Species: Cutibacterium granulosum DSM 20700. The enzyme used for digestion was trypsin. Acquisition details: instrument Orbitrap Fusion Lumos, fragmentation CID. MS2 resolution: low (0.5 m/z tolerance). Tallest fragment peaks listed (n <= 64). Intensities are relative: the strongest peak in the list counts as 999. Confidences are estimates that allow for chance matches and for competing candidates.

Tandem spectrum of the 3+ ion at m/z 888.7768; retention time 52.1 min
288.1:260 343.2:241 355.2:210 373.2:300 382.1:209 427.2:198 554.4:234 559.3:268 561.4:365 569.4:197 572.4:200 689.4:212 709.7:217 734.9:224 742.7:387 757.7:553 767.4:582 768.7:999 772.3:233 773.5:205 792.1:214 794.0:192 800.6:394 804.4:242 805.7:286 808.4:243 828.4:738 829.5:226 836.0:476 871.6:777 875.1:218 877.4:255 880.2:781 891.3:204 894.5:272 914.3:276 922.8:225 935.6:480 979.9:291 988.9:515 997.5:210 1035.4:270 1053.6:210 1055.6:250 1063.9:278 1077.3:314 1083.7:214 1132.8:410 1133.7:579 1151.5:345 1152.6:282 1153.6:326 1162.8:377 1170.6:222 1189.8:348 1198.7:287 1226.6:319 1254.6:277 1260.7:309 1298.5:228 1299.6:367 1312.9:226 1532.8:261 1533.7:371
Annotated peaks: y8 935.6, y11 +TDF 1298.5, y13 +PH 1532.8, y13++ 767.4, y18++ 988.9, b3 +GMV 288.1, b5 +LC(+57.02) 561.4, b6 +K 689.4, b15++ 792.1, b21++ 1153.6, b11 or y20++ 1132.8
Hits: {"GMVLC(+57.02)KPGSTTPHTDFEGQVYVLK": "very likely, 90%"}
PTMs: carbamidomethylation on C5
Precursor mass error: -0.1 ppm
Share of listed intensity explained: 18%
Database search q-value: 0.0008
Source protein: Elongation factor Tu (tuf, U1G9Y4)
Residues: 293-316
Residues the ladder does not order: G1-V3, L4-C5, P7-T11, P12-H13, T14-D15, E17-Y21, V22-K24